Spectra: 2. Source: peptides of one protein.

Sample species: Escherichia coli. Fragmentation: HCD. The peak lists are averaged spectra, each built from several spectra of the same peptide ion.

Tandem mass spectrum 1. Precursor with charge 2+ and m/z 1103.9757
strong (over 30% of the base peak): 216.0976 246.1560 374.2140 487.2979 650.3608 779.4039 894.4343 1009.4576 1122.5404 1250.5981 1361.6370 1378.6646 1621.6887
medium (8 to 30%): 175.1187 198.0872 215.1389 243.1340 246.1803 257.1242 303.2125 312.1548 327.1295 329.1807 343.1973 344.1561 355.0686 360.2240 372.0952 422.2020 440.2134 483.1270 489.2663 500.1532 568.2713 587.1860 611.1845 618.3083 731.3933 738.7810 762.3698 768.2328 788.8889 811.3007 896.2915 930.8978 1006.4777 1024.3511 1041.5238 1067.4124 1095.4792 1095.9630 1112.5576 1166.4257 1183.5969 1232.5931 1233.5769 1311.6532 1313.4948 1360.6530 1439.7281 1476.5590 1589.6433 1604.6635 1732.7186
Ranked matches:
1. Y[+79.9663]GENSHQQAAFYIEENVK | firm
Peaks accounted for: {"246.1803": "y2", "343.1973": "y3-17", "360.2240": "y3", "489.2663": "y4", "618.3083": "y5", "731.3933": "y6", "738.7810": "b12^2+", "768.2328": "b6", "788.8889": "y13^2+", "896.2915": "b7", "1024.3511": "b8", "1041.5238": "y8", "1112.5576": "y9", "1166.4257": "b10", "1183.5969": "y10", "1311.6532": "y11", "1313.4948": "b11", "1476.5590": "b12", "1589.6433": "b13"}
Likely co-fragmented peptide: ELSQQY[+79.9663]QQLDDEYLQAR [z=2] - y1 175.1187, b2 243.1340, y2 246.1560, y3 374.2140, y4 487.2979, y5 650.3608, y6 779.4039, y7 894.4343, y8 1009.4576, y9 1122.5404, y10 1250.5981, y11 1378.6646, y12 1621.6887

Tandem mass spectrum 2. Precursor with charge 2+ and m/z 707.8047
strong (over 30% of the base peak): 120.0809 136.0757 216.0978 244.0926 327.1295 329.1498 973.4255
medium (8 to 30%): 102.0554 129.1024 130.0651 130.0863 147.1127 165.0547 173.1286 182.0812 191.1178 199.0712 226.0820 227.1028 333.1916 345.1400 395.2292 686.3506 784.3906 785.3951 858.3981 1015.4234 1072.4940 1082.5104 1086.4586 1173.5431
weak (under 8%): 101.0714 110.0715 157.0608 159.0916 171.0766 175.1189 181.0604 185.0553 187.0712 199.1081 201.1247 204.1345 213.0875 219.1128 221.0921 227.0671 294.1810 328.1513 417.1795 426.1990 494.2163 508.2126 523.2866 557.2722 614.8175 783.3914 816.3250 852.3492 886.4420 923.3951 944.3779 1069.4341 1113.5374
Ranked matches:
1. YGENSHQQAAFY | firm
Peaks accounted for: {"101.0714": "immonium Q", "102.0554": "immonium E", "110.0715": "immonium H", "120.0809": "immonium F", "136.0757": "immonium Y", "182.0812": "y1", "221.0921": "b2", "329.1498": "y2", "508.2126": "b9^2+", "816.3250": "b7", "944.3779": "b8", "1015.4234": "b9", "1069.4341": "b10-17", "1086.4586": "b10"}

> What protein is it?
Bifunctional purine biosynthesis protein PurH (purH, P15639).

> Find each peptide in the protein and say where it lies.
YGENSHQQAAFY (228-239), YGENSHQQAAFYIEENVK (228-245).

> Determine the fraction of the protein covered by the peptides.
3% of the protein: 18 of 529 residues.